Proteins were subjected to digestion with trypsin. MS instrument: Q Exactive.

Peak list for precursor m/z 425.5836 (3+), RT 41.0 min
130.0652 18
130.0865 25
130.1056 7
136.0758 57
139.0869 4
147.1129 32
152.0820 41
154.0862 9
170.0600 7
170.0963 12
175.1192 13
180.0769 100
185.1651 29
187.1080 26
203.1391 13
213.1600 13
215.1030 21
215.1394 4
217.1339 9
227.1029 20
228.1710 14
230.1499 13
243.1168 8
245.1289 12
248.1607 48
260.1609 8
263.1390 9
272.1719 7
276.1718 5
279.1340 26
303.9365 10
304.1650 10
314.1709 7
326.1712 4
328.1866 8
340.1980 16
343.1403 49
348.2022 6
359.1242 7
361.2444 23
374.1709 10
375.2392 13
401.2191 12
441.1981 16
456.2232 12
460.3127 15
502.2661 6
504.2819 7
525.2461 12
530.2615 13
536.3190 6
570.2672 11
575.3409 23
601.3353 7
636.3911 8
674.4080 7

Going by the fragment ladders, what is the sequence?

The precursor ion (m/z 425.5836, charge 3+) has a neutral mass of 1273.729 Da.

y ladder, read from the C-terminal end, beginning with water plus a proton (19.018):
y1 147.1129: +128.0951 = K
y2 248.1607: +101.0478 = T
y3 361.2444: +113.0837 = L/I
y4 460.3127: +99.0683 = V
y5 575.3409: +115.0282 = D
y6 674.4080: +99.0671 = V
Gap from the last y ion to MH+: 600.33 = a gap that this step does not resolve

b ladder, read from the N-terminal end, beginning with a proton (1.007):
b2 228.1710: +227.1637 = possibly K + V (order not shown)
b3 375.2392: +147.0682 = F
b5 601.3353: +226.0961 = possibly E + P (order not shown)

These steps get as far as [gap 227.1637]F[gap 226.0961]VDVLTK, leaving the gaps open. Each L may be isoleucine.

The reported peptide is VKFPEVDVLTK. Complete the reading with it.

The gap of 227.1637 is VK, calculated 227.163.
The gap of 226.0961 is PE, calculated 226.095.
Total: 1273.728 Da calculated, 1273.729 Da from the precursor.

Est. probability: 99%
Assigned peaks: y2 248.1607, y1 147.1129, y1-NH3 130.0865, y5 575.3409, y3 361.2444, PEVD internal 441.1981, y4 460.3127, b2 228.1710, y2-H2O 230.1499, b3 375.2392, FPE internal 374.1709, DVL internal 328.1866, b5 601.3353, VDV internal 314.1709, y6 674.4080, KFPE internal 502.2661, PEV internal 326.1712